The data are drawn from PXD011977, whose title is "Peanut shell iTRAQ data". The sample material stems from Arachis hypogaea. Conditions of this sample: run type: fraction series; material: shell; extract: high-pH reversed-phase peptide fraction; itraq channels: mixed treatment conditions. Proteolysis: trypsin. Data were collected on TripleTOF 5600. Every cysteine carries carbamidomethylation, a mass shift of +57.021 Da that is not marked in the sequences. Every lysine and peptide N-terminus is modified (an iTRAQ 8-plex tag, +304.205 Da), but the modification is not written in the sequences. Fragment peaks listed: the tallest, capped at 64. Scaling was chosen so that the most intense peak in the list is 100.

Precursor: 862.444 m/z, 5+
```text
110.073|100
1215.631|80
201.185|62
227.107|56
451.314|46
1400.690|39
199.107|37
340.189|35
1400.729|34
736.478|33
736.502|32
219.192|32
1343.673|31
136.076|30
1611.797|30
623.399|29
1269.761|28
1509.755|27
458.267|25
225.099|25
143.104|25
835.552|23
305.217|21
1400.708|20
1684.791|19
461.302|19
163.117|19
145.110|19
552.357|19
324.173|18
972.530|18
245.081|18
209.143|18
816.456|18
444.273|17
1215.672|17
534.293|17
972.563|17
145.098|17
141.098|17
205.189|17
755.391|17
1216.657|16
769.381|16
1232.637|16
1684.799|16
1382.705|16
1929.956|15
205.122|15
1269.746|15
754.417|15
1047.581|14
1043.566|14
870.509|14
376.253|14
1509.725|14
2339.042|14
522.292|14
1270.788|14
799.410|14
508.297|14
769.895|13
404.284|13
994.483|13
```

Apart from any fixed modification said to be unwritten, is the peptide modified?
Yes. Mods: oxidation on M13.

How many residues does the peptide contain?
Its length is 34 residues.

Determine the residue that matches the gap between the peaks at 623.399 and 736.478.
The two peaks differ by 113.079; this matches leucine or isoleucine (L/I), residue mass 113.084.

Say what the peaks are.
451.314 y1, 552.357 y2, 623.399 y3, 736.478 y4, 835.552 y5, 1269.761 y9, 870.509 y13(2+), 461.302 b1, 816.456 b4, 458.267 b5(2+), 972.530 b6, 1043.566 b7, 522.292 b7(2+), 1215.631 b9, 1343.673 b10, 1400.708 b11, 769.381 b12(2+), 1684.799 b13, 2339.042 b19, 799.410 b4-NH3, 1382.705 b11-H2O, 199.107 internal TP, 110.073 immonium H, 136.076 immonium Y

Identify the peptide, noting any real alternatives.
RPEEVGAGDQGHM[Oxidation]FGYATDETPELMPLSHVLATK
Match confidence: very likely, 85%
Alternative assignments: RPEEVGAGDQGHMFGYATDETPELM[Oxidation]PLSHVLATK (long shot, 10%)
Too few site-determining ions to place the modification firmly.

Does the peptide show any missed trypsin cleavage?
There are none.

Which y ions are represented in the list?
y1, y2, y3, y4, y5, y9 and y13.

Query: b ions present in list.
b1, b4, b5, b6, b7, b9, b10, b11, b12, b13 and b19.